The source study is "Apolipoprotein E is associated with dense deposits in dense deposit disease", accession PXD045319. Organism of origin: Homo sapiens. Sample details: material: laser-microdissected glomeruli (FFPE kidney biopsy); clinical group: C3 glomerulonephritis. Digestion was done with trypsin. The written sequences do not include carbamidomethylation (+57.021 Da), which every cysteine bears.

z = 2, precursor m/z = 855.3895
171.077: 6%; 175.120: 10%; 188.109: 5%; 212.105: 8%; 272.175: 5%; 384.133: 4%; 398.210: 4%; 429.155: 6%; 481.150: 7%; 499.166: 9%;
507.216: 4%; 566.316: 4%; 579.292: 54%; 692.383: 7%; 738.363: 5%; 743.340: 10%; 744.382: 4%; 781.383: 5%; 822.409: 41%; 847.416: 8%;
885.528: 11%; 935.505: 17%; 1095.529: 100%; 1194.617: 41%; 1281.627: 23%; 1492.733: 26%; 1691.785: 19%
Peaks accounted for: none
Putative IDs: none found